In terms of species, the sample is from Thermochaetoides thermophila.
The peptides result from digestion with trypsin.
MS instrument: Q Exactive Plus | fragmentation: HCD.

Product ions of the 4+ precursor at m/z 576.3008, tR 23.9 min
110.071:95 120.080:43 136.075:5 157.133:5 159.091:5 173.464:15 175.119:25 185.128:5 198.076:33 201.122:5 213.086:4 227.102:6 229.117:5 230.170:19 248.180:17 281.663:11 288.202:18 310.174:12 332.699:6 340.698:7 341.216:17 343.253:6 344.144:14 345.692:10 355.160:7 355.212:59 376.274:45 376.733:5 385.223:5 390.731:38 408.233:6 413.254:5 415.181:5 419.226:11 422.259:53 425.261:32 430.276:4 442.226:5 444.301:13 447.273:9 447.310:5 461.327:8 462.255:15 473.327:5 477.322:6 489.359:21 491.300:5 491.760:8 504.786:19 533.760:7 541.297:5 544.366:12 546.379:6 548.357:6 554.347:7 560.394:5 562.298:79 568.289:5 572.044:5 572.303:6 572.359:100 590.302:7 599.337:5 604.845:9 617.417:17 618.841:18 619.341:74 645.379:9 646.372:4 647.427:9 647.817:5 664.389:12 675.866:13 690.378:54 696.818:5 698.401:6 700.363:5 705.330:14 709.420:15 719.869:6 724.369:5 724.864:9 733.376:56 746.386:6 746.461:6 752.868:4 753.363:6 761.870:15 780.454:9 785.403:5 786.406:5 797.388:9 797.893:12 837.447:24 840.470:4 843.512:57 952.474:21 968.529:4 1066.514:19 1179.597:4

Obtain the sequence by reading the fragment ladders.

The neutral mass is 2301.174 Da for the 4+ precursor at m/z 576.3008.

The y ladder begins at 19.018 (water plus a proton) and is read from the C-terminus:
y1 175.119: +156.101 = R
y2 288.202: +113.083 = L/I
y3 425.261: +137.059 = H
y5 619.341: +194.080 = perhaps G + H (order unknown)
y6 690.378: +71.037 = A
y7 837.447: +147.069 = F
y8 952.474: +115.027 = D
y9 1066.514: +114.040 = N
y10 1179.597: +113.083 = L/I
From the last y ion to the intact peptide (MH+): 1122.58 = a stretch of undetermined residues

b ions read from the N-terminal end; the starting point is a proton (1.007):
b1 343.253: +342.246 = L/I with the terminal +229.16
b2 444.301: +101.048 = T
b3 572.359: +128.058 = Q
b4 709.420: +137.061 = H
b5 780.454: +71.034 = A

Across the two ladders, b 780.454 to the complement of y 1179.597: 343.14 = a stretch of undetermined residues

What the steps support is [+229.1629]-LTQHA{343.14}LNDFA{194.080}HLR; they leave the rest open. Read L as L or I.

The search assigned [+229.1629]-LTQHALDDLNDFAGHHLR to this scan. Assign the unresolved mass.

343.14 Da is LDD, whose residues add up to 343.138.
194.080 Da is GH, whose residues add up to 194.080.
The peptide's calculated mass is 2301.182 Da.

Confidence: very strong, 99%
Peaks accounted for:
ion	m/z
b3	572.359
H immonium	110.071
b8^2	562.298
y5	619.341
b4^2	355.212
b11^2	733.376
y6	690.378
F immonium	120.080
b5^2	390.731
y3	425.261
y1	175.119
y7	837.447
y8	952.474
y9	1066.514
b7^2	504.786
whole tag	230.170
y2	288.202
b9^2	618.841
b4	709.420
y13^2	761.870
y12^2	705.330
int(LDD)	344.144
b10^2	675.866
b2	444.301
y14^2 13C	797.893
y5^2	310.174
a3	544.366
y4^2	281.663
y7^2	419.226
y6^2	345.692
b11-NH3^2	724.864
b6^2	447.273
y14^2	797.388
b5	780.454
y10^2	590.302
y9^2	533.760
b3-H2O	554.347
y13-NH3^2	753.363
b1	343.253
y3-NH3	408.233
y11^2	647.817
int(AL-CO)	157.133
int(ALDD)	415.181
b11-H2O^2	724.369
int(LD-CO)	201.122
y12-NH3^2	696.818
prec-NH3^4	572.044
int(AL)	185.128
int(LD)	229.117
y10	1179.597
y13-H2O^2	752.868